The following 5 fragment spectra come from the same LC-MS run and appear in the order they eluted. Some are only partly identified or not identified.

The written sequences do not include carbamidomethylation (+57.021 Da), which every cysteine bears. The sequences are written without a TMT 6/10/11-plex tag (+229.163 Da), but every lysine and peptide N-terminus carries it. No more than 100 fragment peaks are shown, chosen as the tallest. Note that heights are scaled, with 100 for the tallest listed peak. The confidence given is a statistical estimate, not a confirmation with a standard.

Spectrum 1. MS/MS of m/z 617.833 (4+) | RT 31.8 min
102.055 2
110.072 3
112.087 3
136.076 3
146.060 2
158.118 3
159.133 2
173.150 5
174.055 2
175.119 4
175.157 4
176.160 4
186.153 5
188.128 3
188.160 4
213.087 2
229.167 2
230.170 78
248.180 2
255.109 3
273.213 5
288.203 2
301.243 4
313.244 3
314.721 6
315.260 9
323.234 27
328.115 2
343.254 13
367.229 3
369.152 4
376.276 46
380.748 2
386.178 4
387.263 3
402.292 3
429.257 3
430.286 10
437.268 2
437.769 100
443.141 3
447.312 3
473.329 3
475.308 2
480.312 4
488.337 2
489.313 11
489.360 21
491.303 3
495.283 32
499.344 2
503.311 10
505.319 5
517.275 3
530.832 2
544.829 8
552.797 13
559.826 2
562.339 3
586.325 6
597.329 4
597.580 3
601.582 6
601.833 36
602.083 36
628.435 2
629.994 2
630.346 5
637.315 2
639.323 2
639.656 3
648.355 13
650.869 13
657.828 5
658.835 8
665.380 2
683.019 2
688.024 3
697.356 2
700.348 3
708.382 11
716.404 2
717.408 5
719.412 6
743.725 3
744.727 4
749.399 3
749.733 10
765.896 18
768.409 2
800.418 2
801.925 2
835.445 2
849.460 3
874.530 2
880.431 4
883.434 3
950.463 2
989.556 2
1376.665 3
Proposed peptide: LSW[+31.9898]KM[+15.9949]PDDDGGDRIK (confidence 90%)
Peak identities: 112.09 = Imm-R-NH3; 213.09 = int(PD); 230.17 = tag ion; 314.72 = y3-NH3++; 315.26 = a1; 323.23 = y3++; 328.12 = int(PDD); 343.25 = b1; 376.28 = y1; 380.75 = y4++; 386.18 = int(GGDR); 402.29 = a2; 429.26 = y6-NH3++; 430.29 = b2; 437.77 = y6++; 443.14 = int(PDDD); 489.36 = y2; 495.28 = y7++; 503.31 = b4++; 552.80 = y8++; 601.83 = prec-CH4SO++++; 602.08 = prec-CH4SO++++ M+1; 628.44 = y3-NH3; 630.35 = b3-H2O; 648.36 = b3; 658.84 = y10++; 874.53 = y6; 989.56 = y7

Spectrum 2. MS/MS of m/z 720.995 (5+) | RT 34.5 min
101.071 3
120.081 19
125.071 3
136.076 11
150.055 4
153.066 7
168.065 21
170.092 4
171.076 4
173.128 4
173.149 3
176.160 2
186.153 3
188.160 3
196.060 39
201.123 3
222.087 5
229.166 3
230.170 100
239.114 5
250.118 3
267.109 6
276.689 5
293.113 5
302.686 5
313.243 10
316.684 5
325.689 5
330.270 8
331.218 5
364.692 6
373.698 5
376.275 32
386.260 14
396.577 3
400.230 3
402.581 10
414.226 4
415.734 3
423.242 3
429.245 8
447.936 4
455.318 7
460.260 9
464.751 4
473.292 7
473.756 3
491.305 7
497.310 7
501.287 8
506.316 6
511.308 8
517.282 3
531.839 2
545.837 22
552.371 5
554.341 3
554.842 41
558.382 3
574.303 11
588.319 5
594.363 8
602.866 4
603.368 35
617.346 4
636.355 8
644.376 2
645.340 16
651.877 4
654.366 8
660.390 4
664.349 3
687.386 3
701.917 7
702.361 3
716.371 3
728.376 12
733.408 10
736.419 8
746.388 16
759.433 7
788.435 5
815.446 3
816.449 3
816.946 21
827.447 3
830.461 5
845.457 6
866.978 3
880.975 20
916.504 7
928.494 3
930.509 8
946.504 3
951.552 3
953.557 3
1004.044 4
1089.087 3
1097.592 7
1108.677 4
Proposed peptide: TEGGTTVTVKDDQVYPMNPPKYDK isolated at M+1 (confidence 85%)
Peak identities: 101.07 = Imm-Q; 136.08 = Imm-Y; 230.17 = tag ion; 331.22 = b1; 376.28 = y1; 402.58 = y6+++; 460.26 = b2; 473.29 = y2-H2O; 491.31 = y2; 497.31 = y4-H2O++; 506.32 = y4++; 517.28 = b3; 545.84 = y5-H2O++; 552.37 = int(PPK); 554.84 = y5++; 558.38 = int(TVK); 574.30 = b4; 588.32 = int(KDD); 594.36 = y6-H2O++; 603.37 = y6++; 636.36 = y3-H2O; 651.88 = y7-NH3++; 654.37 = y3; 660.39 = y7++; 687.39 = int(VKDD); 733.41 = int(PKYD); 830.46 = int(PPKYD); 1108.68 = y5

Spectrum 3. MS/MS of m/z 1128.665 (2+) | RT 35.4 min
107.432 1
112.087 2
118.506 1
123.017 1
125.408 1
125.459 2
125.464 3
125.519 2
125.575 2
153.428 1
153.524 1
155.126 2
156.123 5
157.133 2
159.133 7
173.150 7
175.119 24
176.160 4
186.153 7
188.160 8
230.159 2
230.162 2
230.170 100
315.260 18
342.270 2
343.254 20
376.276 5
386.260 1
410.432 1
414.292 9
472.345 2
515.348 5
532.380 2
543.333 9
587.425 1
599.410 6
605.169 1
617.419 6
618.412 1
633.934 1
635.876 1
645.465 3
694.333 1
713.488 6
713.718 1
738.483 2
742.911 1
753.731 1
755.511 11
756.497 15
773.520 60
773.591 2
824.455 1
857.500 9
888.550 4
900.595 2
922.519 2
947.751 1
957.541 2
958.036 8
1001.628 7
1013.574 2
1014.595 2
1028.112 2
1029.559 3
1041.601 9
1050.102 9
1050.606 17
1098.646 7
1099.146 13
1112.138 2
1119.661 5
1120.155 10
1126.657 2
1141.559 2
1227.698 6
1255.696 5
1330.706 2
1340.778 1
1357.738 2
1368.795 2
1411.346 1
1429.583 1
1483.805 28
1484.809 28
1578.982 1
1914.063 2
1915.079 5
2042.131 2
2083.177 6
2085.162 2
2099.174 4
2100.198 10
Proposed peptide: IAEKD[-18.0106]EEIDQLKR (confidence 75%); else IAEKDE[-18.0106]EIDQLKR (confidence 10%)
Peak identities, taking the likeliest candidate: 112.09 = Imm-R-NH3; 175.12 = y1; 230.17 = tag ion; 315.26 = a1; 343.25 = b1; 414.29 = b2; 532.38 = y2; 543.33 = b3; 599.41 = int(QLK); 645.47 = y3; 755.51 = y4-H2O; 756.50 = y4-NH3; 773.52 = y4; 857.50 = y10++; 888.55 = y5; 900.60 = b4; 957.54 = y12++; 1001.63 = y6; 1041.60 = b12++; 1119.66 = prec-H2O++; 1120.16 = prec-NH3++; 1126.66 = b6; 1227.70 = a7; 1255.70 = b7; 1340.78 = a8; 1368.80 = b8; 1483.81 = b9; 1484.81 = b9 M+1; 1914.06 = y12; 1915.08 = y12 M+1

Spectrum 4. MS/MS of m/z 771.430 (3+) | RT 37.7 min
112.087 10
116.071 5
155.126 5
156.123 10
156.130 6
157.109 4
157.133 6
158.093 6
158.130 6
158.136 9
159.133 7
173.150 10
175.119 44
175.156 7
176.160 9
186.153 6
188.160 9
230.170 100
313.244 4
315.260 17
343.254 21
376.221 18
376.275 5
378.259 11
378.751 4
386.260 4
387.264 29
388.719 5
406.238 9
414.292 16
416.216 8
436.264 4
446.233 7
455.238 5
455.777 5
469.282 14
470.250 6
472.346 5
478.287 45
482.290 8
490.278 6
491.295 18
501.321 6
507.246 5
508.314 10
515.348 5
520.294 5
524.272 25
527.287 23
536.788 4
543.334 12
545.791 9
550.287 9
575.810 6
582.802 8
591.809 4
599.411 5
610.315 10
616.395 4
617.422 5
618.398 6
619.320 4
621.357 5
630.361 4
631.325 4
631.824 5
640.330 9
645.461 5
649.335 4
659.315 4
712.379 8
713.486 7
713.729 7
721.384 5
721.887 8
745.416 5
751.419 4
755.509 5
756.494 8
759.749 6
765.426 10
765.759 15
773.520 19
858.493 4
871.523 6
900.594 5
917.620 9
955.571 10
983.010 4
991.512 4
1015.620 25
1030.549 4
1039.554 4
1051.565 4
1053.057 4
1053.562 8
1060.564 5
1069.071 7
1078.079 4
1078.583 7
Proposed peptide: IAEKDEEIDQLKR plus a calcium ion in place of two protons (+37.947 Da), site not determined (confidence 90%)
Peak identities: 112.09 = Imm-R-NH3; 157.11 = y1-H2O; 158.09 = y1-NH3; 175.12 = y1; 230.17 = tag ion; 315.26 = a1; 343.25 = b1; 378.75 = y4-NH3++; 387.26 = y4++; 414.29 = b2; 436.26 = y5-NH3++; 501.32 = y6++; 508.31 = b5++; 543.33 = b3; 575.81 = y7-H2O++; 599.41 = int(QLK); 640.33 = y8-H2O++; 645.46 = y3; 649.34 = y8++; 755.51 = y4-H2O; 756.49 = y4-NH3; 765.43 = prec-H2O+++; 765.76 = prec-NH3+++; 773.52 = y4; 871.52 = y5-NH3; 900.59 = b4; 1015.62 = b5

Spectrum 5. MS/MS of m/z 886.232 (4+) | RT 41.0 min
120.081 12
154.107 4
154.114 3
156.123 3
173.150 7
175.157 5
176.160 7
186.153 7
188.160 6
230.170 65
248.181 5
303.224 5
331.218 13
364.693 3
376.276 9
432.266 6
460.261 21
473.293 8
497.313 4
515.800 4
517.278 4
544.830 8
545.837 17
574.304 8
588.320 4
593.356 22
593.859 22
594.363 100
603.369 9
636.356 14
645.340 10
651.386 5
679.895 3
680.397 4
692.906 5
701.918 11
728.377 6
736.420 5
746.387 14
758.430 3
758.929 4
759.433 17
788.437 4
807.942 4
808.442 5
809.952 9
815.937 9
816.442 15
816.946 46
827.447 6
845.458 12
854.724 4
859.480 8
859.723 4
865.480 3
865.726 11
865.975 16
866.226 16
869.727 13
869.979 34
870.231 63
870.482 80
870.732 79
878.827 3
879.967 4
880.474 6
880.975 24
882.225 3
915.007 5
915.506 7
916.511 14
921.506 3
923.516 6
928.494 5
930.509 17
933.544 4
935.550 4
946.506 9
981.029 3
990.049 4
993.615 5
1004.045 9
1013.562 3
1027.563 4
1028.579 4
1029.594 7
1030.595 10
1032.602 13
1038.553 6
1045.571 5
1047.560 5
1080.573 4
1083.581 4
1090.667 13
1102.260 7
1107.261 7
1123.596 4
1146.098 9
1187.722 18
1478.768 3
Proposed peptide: TEGGATVTVKDDQVFSM[+15.9949]NPPKYD[-18.0106]K (confidence 90%)
Peak identities: 120.08 = Imm-F; 230.17 = tag ion; 303.22 = a1; 331.22 = b1; 376.28 = y1; 432.27 = a2; 460.26 = b2; 473.29 = y2; 497.31 = y4++; 517.28 = b3; 545.84 = y5++; 574.30 = b4; 588.32 = int(KDD); 594.36 = y6++; 636.36 = y3; 645.34 = b5; 651.39 = y7++; 701.92 = b10++; 728.38 = b6-H2O; 746.39 = b6; 759.43 = b11++; 807.94 = b12-H2O++; 808.44 = b12-H2O++ M+1; 816.95 = b12++; 827.45 = b7-H2O; 845.46 = b7; 870.23 = prec-CH4SO++++; 870.48 = prec-CH4SO++++ M+1; 870.73 = prec-CH4SO++++ M+2; 880.98 = b13++; 921.51 = b14-H2O++; 928.49 = b8-H2O; 930.51 = b14++; 946.51 = b8; 993.62 = y4; 1004.05 = b15++; 1027.56 = b9-H2O; 1038.55 = b16-H2O++; 1045.57 = b9; 1047.56 = b16++; 1090.67 = y5; 1187.72 = y6

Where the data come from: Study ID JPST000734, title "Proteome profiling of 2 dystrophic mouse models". The sample was sourced from Mus musculus. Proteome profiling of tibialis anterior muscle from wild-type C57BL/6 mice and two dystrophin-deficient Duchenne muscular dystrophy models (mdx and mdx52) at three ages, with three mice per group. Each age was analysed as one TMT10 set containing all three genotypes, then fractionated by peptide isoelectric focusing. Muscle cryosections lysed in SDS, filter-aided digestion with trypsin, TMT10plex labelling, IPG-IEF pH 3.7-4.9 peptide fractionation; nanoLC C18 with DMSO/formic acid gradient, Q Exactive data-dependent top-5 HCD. Experimental condition: strain: C57BL/6 background; material: tibialis anterior muscle; health: mixed: healthy and Duchenne muscular dystrophy models; time: 16 weeks of age; multiplexed genotypes: wild type, mdx, mdx52 (3 mice each); fraction: IEF fraction 59. The digestion used trypsin. These are HCD spectra acquired on Q Exactive.